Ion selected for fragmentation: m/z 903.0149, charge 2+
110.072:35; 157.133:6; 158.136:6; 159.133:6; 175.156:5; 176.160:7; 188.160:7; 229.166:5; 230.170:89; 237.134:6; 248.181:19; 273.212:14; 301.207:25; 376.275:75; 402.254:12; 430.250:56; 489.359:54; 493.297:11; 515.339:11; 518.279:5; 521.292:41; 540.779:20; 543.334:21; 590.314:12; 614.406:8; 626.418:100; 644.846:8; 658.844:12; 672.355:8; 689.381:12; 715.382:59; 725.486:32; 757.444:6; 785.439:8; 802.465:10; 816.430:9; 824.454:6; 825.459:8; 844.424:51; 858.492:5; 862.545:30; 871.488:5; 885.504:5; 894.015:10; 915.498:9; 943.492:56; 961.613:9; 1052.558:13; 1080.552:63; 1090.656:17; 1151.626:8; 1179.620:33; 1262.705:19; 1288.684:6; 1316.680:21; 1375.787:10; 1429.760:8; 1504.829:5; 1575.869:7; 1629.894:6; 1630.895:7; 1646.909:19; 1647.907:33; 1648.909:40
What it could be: {"(tmt)-AEIGDEVHVHLK(tmt)": "99%"}
Theoretical neutral mass: 1804.0249 Da; Bonds covered: 10 of 11; Species: Equus caballus; Measured neutral mass: 1804.015 Da; Residues whose order the peaks leave open: G4-D5
Assignments: 626.418: y3, 230.170: intact tag, 376.275: y1, 1080.552: b8, 715.382: b5, 430.250: b2, 943.492: b7, 489.359: y2, 844.424: b6, 110.072: imm H, 1179.620: b9, 725.486: y4, 862.545: y5, 301.207: b1, 543.334: b3, 1316.680: b10, 540.779: b8(2+), 1262.705: y9, 1090.656: y7, 273.212: a1, 1052.558: a8, 402.254: a2, 658.844: b10(2+), 590.314: b9(2+), 515.339: a3, 894.015: prec-H2O(2+), 1375.787: y10, 961.613: y6, 915.498: a7, 816.430: a6, 1151.626: a9, 1429.760: b11, 1288.684: a10, 237.134: int(VH), 1504.829: y11

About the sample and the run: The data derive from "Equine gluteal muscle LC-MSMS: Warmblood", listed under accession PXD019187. Sample species: Equus caballus. Conditions of this sample: strain: Warmblood; material: gluteus medius muscle; mixed groups: myofibrillar myopathy and control horses in one TMT10 set; extract: RIPA buffer protein extract, tryptic peptides. Proteolysis was carried out with trypsin. MS/MS acquired on Q Exactive HF.